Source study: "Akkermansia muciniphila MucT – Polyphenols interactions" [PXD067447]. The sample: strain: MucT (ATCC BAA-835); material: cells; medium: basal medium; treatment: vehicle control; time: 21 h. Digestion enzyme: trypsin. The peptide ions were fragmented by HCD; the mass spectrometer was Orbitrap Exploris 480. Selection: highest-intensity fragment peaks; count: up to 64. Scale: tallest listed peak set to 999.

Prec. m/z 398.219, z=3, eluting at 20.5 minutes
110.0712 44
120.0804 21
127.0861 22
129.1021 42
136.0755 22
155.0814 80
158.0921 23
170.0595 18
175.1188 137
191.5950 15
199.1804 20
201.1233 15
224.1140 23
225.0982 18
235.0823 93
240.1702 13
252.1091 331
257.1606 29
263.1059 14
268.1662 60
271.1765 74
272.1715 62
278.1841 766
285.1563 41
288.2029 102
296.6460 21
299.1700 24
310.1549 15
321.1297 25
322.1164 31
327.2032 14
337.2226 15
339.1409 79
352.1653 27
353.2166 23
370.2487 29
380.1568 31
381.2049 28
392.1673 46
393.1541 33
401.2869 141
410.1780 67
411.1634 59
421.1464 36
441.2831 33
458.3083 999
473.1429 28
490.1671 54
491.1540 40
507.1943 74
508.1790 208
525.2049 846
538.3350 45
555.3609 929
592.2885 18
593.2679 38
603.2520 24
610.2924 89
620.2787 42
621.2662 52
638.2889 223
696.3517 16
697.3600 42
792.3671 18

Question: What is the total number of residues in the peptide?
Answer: Number of residues: 11.

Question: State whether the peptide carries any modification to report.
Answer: No, none to report.

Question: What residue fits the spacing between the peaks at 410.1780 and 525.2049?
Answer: That is a gap of 115.0269, so it matches aspartate (D) (residue mass 115.0269).

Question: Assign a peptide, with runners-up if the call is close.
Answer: NHSADLPGIIR (confidence 99%)

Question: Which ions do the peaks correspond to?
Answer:
* 175.1188 = y1
* 288.2029 = y2
* 401.2869 = y3
* 458.3083 = y4
* 555.3609 = y5
* 278.1841 = y5++
* 252.1091 = b2
* 339.1409 = b3
* 410.1780 = b4
* 525.2049 = b5
* 263.1059 = b5++
* 638.2889 = b6
* 792.3671 = b8
* 158.0921 = y1-NH3
* 271.1765 = y2-NH3
* 441.2831 = y4-NH3
* 538.3350 = y5-NH3
* 235.0823 = b2-NH3
* 321.1297 = b3-H2O
* 322.1164 = b3-NH3
* 392.1673 = b4-H2O
* 393.1541 = b4-NH3
* 507.1943 = b5-H2O
* 508.1790 = b5-NH3
* 620.2787 = b6-H2O
* 621.2662 = b6-NH3
* 224.1140 = a2
* 610.2924 = a6
* 127.0861 = int. PG-CO
* 155.0814 = int. PG
* 225.0982 = int. HS
* 268.1662 = int. LPG
* 411.1634 = int. HSAD
* 110.0712 = Imm-H

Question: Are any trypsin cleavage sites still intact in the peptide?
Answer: No, none.

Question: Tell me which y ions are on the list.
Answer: y1, y2, y3, y4 and y5.

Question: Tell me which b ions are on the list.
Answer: b2, b3, b4, b5, b6 and b8.

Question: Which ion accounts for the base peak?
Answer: The peak at m/z 458.3083 is y4: the last 4 residues (GIIR), charge 1+.